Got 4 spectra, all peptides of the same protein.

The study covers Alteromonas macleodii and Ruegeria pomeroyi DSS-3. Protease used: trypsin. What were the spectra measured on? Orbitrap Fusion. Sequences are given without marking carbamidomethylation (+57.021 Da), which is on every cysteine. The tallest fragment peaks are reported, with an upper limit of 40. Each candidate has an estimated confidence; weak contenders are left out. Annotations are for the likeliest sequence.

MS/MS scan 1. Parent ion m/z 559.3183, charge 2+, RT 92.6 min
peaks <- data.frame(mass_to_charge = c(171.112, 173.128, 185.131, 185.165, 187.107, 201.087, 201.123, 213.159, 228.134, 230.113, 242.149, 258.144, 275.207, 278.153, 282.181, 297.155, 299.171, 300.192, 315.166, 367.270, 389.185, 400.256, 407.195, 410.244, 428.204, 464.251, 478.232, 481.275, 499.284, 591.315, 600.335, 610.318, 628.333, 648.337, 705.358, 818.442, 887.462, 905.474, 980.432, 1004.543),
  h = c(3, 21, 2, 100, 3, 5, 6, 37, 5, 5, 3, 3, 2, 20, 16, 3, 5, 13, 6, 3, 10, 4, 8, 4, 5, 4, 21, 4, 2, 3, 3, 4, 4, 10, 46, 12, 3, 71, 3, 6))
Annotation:
* 278.153 = y2
* 407.195 = y3
* 478.232 = y4
* 591.315 = y5
* 648.337 = y6
* 705.358 = y7
* 818.442 = y8
* 905.474 = y9
* 1004.543 = y10
* 213.159 = b2
* 300.192 = b3
* 389.185 = y3-H2O
* 887.462 = y9-H2O
* 282.181 = b3-H2O
* 185.165 = a2
* 171.112 = internal LG
* 173.128 = internal SL-CO
* 187.107 = internal VS
* 201.087 = internal AE
* 201.123 = internal SL
* 228.134 = internal LGG
* 242.149 = internal GIA
* 258.144 = internal SLG
* 299.171 = internal GGIA
* 315.166 = internal SLGG
Sequence: LVSLGGIAEMK
Probability correct: 0.99
Close rivals: none

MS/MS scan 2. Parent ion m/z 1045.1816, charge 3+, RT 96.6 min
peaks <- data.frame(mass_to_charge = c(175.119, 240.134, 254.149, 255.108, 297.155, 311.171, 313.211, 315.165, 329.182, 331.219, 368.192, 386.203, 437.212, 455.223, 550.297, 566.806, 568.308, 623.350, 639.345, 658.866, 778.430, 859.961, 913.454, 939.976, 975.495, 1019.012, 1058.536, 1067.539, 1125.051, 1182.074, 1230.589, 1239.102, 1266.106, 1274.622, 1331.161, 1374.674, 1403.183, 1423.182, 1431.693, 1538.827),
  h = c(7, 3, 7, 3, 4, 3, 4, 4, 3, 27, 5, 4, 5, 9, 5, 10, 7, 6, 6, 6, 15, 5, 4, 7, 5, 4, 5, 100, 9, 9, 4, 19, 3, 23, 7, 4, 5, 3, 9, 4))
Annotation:
* 175.119 = y1
* 331.219 = y2
* 566.806 = y11++
* 623.350 = y12++
* 658.866 = y13++
* 778.430 = y16++
* 859.961 = y17++
* 939.976 = y18++
* 975.495 = y19++
* 1019.012 = y20++
* 1067.539 = y21++
* 1125.051 = y22++
* 1182.074 = y23++
* 1239.102 = y24++
* 1274.622 = y25++
* 1331.161 = y26++
* 1374.674 = y27++
* 1403.183 = y28++
* 1431.693 = y29++
* 329.182 = b4
* 386.203 = b5
* 313.211 = y2-H2O
* 1538.827 = y16-NH3
* 1058.536 = y21-H2O++
* 1230.589 = y24-NH3++
* 1266.106 = y25-NH3++
* 1423.182 = y29-NH3++
* 254.149 = b3-H2O
* 311.171 = b4-H2O
* 368.192 = b5-H2O
* 455.223 = b6-H2O
* 568.308 = b7-H2O
* 639.345 = b8-H2O
* 240.134 = internal PAA
* 315.165 = internal IGGS
Sequence: GTIGGSLANNDPSACYPAAALGSGATIVTDRR
Probability correct: 0.99
Close rivals: none

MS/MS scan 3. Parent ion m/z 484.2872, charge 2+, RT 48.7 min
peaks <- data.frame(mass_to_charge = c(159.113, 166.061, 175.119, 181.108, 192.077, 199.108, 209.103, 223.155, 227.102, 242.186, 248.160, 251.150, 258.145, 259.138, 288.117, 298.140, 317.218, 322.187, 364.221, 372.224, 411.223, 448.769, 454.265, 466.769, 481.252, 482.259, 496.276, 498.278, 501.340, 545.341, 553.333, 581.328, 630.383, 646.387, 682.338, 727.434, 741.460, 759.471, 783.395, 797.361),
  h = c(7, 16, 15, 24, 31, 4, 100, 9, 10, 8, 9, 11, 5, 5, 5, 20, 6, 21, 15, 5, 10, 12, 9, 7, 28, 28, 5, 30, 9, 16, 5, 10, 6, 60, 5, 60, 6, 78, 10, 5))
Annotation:
* 175.119 = y1
* 545.341 = y5
* 646.387 = y6
* 759.471 = y7
* 448.769 = y8++
* 209.103 = b2
* 322.187 = b3
* 259.138 = y2-NH3
* 372.224 = y3-NH3
* 741.460 = y7-H2O
* 181.108 = a2
* 223.155 = internal HL-CO
* 251.150 = internal HL
* 258.145 = internal TGV
Sequence: AHLTGVLTR
Probability correct: 0.99
Close rivals: none

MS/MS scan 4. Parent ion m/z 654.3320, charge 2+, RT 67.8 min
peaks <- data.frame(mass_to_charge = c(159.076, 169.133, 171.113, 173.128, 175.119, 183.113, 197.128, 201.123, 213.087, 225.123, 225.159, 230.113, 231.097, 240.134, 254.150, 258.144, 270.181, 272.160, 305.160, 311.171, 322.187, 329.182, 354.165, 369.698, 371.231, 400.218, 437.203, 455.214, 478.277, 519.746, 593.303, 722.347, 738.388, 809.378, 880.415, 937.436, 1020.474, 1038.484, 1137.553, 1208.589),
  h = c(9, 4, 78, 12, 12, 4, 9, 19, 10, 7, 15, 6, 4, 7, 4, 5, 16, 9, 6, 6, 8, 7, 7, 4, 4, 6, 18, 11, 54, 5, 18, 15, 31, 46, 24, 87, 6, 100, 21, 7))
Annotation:
* 175.119 = y1
* 322.187 = y2
* 478.277 = y4
* 593.303 = y5
* 722.347 = y6
* 809.378 = y7
* 880.415 = y8
* 937.436 = y9
* 1038.484 = y10
* 519.746 = y10++
* 1137.553 = y11
* 1208.589 = y12
* 171.113 = b2
* 270.181 = b3
* 371.231 = b4
* 305.160 = y2-NH3
* 1020.474 = y10-H2O
* 159.076 = internal TG
* 173.128 = internal VT-CO
* 183.113 = internal VT-H2O
* 201.123 = internal VT
* 230.113 = internal TGA
* 240.134 = internal VTG-H2O
* 254.150 = internal AVT-H2O
* 258.144 = internal VTG
* 272.160 = internal AVT
* 329.182 = internal AVTG
Sequence: VAVTGASEDGVFR
Probability correct: 0.99
Close rivals: none

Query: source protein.
Carbon monoxide dehydrogenase, medium subunit, putative (SPO1520, Q5LT94, Ruegeria pomeroyi).

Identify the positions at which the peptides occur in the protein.
LVSLGGIAEMK (47-57), GTIGGSLANNDPSACYPAAALGSGATIVTDRR (105-136), VAVTGASEDGVFR (197-209), AHLTGVLTR (245-253).

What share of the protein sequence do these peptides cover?
In residues: 65 of 260, or 25%.